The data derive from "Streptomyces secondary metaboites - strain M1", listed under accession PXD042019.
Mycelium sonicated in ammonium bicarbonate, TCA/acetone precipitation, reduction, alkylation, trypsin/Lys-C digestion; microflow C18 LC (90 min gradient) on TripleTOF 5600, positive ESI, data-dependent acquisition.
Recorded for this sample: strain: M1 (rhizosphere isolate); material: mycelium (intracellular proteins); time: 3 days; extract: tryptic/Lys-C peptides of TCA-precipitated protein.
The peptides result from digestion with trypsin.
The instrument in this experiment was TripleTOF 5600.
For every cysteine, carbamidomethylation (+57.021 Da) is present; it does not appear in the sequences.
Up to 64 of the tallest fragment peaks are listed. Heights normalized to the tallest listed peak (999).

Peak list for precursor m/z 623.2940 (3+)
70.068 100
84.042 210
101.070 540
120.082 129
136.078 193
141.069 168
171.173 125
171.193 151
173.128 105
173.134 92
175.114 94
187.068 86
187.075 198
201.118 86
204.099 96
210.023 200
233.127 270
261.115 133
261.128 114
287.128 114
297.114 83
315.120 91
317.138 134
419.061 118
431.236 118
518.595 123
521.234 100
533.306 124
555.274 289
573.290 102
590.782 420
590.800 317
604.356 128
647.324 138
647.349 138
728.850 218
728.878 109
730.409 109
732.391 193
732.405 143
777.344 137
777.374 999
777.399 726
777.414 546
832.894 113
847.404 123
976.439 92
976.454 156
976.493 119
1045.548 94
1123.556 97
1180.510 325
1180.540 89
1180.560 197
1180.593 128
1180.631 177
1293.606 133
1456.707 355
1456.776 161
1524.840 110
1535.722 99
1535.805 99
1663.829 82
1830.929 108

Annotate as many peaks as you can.
y4 (533.306), y6 (732.405), y8 (976.454), y9 (1123.556), y10 (1180.560), y10^2 (590.782), y11^2 (647.324), y12 (1456.707), y12^2 (728.850), y13^2 (777.374), b2 (187.068), b15^2 (847.404), y13-H2O (1535.722), y14-H2O (1663.829), y14-NH3^2 (832.894), b3-H2O (297.114), imm. P (70.068), imm. Q (101.070), imm. F (120.082), imm. Y (136.078)

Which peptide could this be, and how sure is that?
ADQPYLGFEDQATKER
Reliability: highly likely
Runners-up: -

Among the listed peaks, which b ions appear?
b2 and b15.

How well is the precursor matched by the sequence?
theoretical_mz=623.2989; error=-7.8 ppm.

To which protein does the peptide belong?
ABC transporter, substrate-binding protein (Cluster 3, basic aa/glutamine/opines) (SGL43_05195, A0ABN8V5W0), residues 77 to 92 (not unique: other genes encoding it, 1).